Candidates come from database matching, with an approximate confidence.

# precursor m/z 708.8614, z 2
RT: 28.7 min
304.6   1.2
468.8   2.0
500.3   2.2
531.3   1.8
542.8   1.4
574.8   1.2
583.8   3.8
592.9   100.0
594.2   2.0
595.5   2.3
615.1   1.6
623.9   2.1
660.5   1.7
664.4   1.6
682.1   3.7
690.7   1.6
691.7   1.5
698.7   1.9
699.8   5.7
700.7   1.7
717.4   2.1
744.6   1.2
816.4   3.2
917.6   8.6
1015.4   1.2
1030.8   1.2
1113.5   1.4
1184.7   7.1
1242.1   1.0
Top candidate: TMPGITVGENIER - almost certain
Calculated mass: 1415.7079 Da | Error: +0.3 ppm | Backbone bonds with an ion: 5 of 12 | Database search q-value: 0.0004 | Source protein: Acyl-CoA dehydrogenase (acdA_1, A0A136WBL6) | Residues: 189-201 | Organism: Anaerotignum neopropionicum
Fragment matches:
ion	m/z
y11++	592.9
y8	917.6
y11	1184.7
p-H2O++	699.8
y11-H2O++	583.8
y7	816.4
b5	500.3
y6	717.4
y4	531.3

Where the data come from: Organisms in this study: Acetobacterium wieringae and Anaerotignum neopropionicum DSM 3847. The study asks how a synthetic co-culture of the carboxydotrophic acetogen Acetobacterium wieringae strain JM and the propionigenic Anaerotignum neopropionicum converts carbon monoxide into propionate. Co-cultures grown on CO with acetate were sampled for proteomics at the acetogenic phase (day 4) and at later propionigenic phases (days 11 and 15); gel lanes were cut into slices and measured separately. Experimental condition: strain: Acetobacterium wieringae strain JM + Anaerotignum neopropionicum DSM 3847; material: cell pellet; treatment: carbon monoxide with 20 mM acetate; medium: basal medium with 1 mM formate, 0.1 g/L yeast extract, 20 mM acetate, CO/N2/CO2 (50:30:20) headspace; time: day 15; extract: SDS lysate, in-gel trypsin digest; fraction: gel slice 2. The proteins had been digested by trypsin. Spectra were recorded on LTQ Orbitrap using CID fragmentation. Fragment masses are of low resolution, good to about 0.5 m/z.